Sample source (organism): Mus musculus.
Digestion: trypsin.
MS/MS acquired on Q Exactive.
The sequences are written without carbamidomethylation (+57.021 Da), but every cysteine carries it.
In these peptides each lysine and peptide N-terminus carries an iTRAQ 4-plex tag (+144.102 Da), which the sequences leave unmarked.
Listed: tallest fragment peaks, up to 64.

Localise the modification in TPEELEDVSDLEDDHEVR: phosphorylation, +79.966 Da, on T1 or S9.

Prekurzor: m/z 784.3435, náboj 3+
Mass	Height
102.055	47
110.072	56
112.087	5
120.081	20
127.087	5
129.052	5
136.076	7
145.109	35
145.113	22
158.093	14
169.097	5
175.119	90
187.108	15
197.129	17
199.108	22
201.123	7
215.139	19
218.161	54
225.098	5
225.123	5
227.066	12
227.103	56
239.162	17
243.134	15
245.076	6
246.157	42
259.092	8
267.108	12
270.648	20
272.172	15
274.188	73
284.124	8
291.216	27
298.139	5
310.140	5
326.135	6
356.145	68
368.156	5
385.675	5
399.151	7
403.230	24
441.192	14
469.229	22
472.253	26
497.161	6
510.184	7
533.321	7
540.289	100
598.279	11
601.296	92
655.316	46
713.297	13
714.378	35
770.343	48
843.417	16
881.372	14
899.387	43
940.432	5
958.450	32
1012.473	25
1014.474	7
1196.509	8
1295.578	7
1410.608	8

The peptide is TPEELEDVS(ph)DLEDDHEVR; the site is S9. S9 fits b(1) at 246.157, b(4) at 601.296 and b(5) at 714.378; the alternative, T1, fails to.

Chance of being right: 99%
Fragment annotation:
* 540.289 = y(4)
* 601.296 = b(4)
* 175.119 = y(1)
* 274.188 = y(2)
* 356.145 = internal PEE
* 227.103 = internal PE
* 110.072 = immonium H
* 218.161 = a(1)
* 770.343 = y(6)
* 102.055 = immonium E
* 655.316 = y(5)
* 899.387 = y(7)
* 246.157 = b(1)
* 145.109 = intact tag
* 714.378 = b(5)
* 958.450 = b(7)
* 472.253 = b(3)
* 1012.473 = y(8)
* 403.230 = y(3)
* 199.108 = internal PE-CO
* 469.229 = internal PEEL
* 270.648 = y(4)++
* 215.139 = internal EL-CO
* 843.417 = b(6)
* 243.134 = internal EL
* 158.093 = y(1)-NH3
* 441.192 = y(7)-H2O++
* 881.372 = y(7)-H2O
* 713.297 = internal PEELED
* 227.066 = internal ED-H2O
* 267.108 = internal HE
* 1410.608 = y(12)-H3PO4
* 259.092 = internal EE
* 1196.509 = y(10)-H3PO4
* 1295.578 = y(11)-H3PO4
* 245.076 = internal ED
* 497.161 = internal EDDH
* 940.432 = b(7)-H2O
* 112.087 = immonium R-NH3
* 385.675 = y(6)++
* 225.123 = internal EL-H2O